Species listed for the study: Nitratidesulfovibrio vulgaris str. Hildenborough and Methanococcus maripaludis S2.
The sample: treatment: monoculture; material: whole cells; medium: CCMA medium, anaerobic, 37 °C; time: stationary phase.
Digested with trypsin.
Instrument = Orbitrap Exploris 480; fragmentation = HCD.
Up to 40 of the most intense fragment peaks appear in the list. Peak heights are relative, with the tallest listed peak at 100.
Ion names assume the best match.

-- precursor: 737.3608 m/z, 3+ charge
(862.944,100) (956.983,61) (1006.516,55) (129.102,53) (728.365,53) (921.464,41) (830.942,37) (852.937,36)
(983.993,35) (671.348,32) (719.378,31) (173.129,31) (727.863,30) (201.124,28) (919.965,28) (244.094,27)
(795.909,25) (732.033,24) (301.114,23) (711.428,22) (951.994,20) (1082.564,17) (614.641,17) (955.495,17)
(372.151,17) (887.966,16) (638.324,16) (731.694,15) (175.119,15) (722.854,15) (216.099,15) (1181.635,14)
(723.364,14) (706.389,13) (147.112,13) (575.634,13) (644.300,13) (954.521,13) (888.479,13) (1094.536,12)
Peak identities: y1 +R 175.119; y16²⁺ 862.944; y17²⁺ +N 919.965; y18²⁺ +A 955.495; y19²⁺ +G 983.993; b2 +NE 244.094; b3 +G 301.114; b4 +A 372.151; y16-CH4SO²⁺ 830.942; y17-CH4SO²⁺ 887.966; y19-CH4SO²⁺ 951.994; a2 216.099; precursor-NH3³⁺ 731.694; precursor-NH3³⁺ M+1 732.033
ID: NEGANPTGSFKDRGM[+15.9949]TVGVTR
Assignment confidence: strong
Mods: oxidation on M15 | Monoisotopic mass: 2209.0546 Da | Precursor mass error: +2.7 ppm | Explained intensity: 36% | Cleavages seen: 5 of 20 | Protein match: Threonine synthase (thrC, Q6M0Y3) | Location: 96-116 | Taxon: Methanococcus maripaludis | Measured neutral mass: 2209.061 Da | Order not shown by the fragments: N1-E2, P6-T20